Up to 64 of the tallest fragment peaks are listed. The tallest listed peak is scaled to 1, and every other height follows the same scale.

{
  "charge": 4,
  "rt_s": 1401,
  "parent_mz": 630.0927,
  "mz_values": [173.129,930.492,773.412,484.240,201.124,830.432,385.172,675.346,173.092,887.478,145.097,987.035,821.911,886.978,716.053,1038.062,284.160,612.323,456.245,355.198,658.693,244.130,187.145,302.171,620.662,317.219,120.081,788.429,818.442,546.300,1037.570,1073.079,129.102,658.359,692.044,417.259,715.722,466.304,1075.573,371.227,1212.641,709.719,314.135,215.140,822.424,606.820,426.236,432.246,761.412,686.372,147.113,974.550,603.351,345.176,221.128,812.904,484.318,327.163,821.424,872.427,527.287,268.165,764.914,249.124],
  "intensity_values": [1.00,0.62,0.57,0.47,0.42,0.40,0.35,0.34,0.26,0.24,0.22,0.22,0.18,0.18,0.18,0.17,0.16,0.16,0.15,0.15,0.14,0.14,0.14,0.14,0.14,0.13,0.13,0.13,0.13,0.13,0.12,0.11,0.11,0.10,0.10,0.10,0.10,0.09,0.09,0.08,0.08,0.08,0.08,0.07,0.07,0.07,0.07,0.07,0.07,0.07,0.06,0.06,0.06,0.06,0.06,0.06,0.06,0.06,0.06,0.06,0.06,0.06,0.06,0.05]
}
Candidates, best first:
1) SLTAATLSINPVHHTSVIEEGGRK: 0.99
Calculated monoisotopic mass: 2516.3347 Da
Precursor error: +2.8 ppm
Explained intensity: 72%
Cleavages seen: 16 of 23
Protein match: Peptidase S41 (Celly_0152, F0RGG2)
Observed mass: 2516.342 Da
Stretches of unproven order: S1-L2, P11-H13, T15-V17, G21-R23
Labelled peaks:
147.113: y1
417.259: y4
546.300: y5
675.346: y6
788.429: y7
1075.573: y10
1212.641: y11
606.820: y11^2
773.412: y14^2
830.432: y15^2
886.978: y16^2
930.492: y17^2
620.662: y17^3
987.035: y18^2
658.359: y18^3
1037.570: y19^2
692.044: y19^3
1073.079: y20^2
715.722: y20^3
201.124: b2
302.171: b3
129.102: y1-H2O
821.424: y15-H2O^2
821.911: y15-NH3^2
284.160: b3-H2O
355.198: b4-H2O
426.236: b5-H2O
527.287: b6-H2O
173.129: a2
145.097: internal TA-CO
173.092: internal TA
187.145: internal LT-CO
215.140: internal LT
244.130: internal TAA
345.176: internal TAAT
658.693: y18^3 iso1
716.053: y20^3 iso1
887.478: y16^2 iso1

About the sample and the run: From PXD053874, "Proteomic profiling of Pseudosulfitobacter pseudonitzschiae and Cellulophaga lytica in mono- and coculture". Organisms in this study: Cellulophaga lytica and Pseudosulfitobacter pseudonitzschiae. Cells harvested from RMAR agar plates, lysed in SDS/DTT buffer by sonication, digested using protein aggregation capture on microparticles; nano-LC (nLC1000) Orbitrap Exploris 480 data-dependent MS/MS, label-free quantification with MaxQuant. Recorded for this sample: material: cells from agar colonies; medium: RMAR agar (1.2% agar). The digesting enzyme was trypsin. Instrument: Orbitrap Exploris 480 (fragmentation by HCD).